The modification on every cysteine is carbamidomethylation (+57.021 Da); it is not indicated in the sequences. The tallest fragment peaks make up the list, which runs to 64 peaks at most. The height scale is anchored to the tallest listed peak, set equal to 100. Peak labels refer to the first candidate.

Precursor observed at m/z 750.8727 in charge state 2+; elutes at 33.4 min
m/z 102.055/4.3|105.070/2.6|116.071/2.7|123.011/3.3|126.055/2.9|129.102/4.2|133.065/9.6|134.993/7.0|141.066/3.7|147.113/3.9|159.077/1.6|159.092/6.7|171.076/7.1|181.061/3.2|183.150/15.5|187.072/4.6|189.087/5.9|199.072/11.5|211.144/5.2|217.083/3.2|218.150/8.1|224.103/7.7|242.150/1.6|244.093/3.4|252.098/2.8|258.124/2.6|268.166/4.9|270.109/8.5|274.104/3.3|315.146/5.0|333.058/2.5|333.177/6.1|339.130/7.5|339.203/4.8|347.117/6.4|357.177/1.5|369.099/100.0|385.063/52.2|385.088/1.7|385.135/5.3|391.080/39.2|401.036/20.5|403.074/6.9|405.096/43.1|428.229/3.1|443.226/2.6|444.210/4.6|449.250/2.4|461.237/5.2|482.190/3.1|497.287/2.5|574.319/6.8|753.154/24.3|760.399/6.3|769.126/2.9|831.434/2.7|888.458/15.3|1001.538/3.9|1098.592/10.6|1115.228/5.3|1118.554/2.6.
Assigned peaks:
a1	102.055
y1-18	129.102
y1	147.113
imm(W)	159.092
a2	189.087
b2-18	199.072
b2	217.083
y2	218.150
internal-LGA	242.150
internal-PLG	268.166
b3-18	270.109
internal-SAD	274.104
internal-GAW	315.146
y3	333.177
internal-PLGA	339.203
internal-LQD	357.177
b4-18	385.135
internal-WLQ	428.229
y4-18	443.226
y4-17	444.210
y4	461.237
b5-18	482.190
y5	574.319
y6	760.399
y7	831.434
y8	888.458
y9	1001.538
y10	1098.592
Suggested sequence: ESADPLGAWLQDAK
ID confidence: 99%
Calculated mass: 1499.7256 Da | Precursor error: +3.5 ppm | Matched intensity: 27% | Bonds covered: 11 of 13 | From protein: Plectin (PLEC, A0A9L0RSR0) | Taxon: Equus caballus | Measured neutral mass: 1499.731 Da

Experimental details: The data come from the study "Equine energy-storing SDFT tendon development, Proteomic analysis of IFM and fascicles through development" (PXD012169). Organism: Equus caballus. Recorded for this sample: material: superficial digital flexor tendon interfascicular matrix. Peptides were produced with trypsin as the protease. Which instrument? Q Exactive.